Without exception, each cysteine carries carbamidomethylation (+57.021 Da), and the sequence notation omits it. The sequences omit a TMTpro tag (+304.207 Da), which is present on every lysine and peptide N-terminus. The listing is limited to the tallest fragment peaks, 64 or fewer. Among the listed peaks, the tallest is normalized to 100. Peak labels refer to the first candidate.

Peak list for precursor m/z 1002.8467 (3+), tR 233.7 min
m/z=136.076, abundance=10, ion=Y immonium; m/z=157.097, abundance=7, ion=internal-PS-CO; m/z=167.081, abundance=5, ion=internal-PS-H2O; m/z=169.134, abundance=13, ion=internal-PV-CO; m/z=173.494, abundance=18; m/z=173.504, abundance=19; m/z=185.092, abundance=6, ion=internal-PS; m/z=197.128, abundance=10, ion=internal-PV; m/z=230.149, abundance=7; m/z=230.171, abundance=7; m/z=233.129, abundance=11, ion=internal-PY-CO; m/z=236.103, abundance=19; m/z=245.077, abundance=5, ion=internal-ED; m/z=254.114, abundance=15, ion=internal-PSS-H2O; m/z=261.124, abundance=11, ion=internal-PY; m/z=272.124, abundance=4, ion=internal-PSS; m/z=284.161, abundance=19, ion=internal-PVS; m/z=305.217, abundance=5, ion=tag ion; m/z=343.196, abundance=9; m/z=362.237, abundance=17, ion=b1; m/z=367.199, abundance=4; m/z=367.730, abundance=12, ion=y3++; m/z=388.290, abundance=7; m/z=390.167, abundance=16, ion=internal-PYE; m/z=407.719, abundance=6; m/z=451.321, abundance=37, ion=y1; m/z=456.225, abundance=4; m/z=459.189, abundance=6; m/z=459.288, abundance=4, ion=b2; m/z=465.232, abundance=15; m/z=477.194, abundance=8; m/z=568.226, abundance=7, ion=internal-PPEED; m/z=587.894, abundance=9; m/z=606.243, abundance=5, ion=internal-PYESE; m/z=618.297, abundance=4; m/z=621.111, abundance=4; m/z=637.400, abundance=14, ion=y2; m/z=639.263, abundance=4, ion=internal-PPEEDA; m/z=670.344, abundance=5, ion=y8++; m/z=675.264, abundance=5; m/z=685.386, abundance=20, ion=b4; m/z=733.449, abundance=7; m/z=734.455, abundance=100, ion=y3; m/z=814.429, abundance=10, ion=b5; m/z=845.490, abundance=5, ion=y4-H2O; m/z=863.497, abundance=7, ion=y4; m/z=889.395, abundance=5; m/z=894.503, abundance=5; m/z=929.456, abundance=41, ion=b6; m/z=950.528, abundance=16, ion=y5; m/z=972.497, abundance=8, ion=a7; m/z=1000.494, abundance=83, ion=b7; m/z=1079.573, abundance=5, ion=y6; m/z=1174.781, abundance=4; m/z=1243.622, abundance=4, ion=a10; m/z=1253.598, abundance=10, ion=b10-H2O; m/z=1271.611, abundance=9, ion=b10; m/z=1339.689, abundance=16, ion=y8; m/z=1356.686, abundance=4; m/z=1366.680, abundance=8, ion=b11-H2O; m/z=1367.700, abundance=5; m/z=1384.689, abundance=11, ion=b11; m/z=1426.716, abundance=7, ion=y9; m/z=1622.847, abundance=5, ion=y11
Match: GPPEEDAPSSLPVSPYESEPWK (secure)
Chemical formula: C124[13C]14H206N26[15N]4O44
Theoretical neutral mass: 3005.5155 Da
Error: +0.9 ppm
Share of listed intensity explained: 77%
Cleavages seen: 16 of 21
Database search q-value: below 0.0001
Source protein: Small ribosomal subunit protein mS40 (Mrps18b, Q99N84)
Protein positions: 34-55
Order not shown by the fragments: P3-E4, P8-S10, P12-V13, P15-Y16

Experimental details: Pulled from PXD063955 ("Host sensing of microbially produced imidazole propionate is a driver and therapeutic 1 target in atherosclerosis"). Source organism: Mus musculus. The proteins underwent trypsin digestion. Instrument: Orbitrap Fusion (fragmentation by HCD).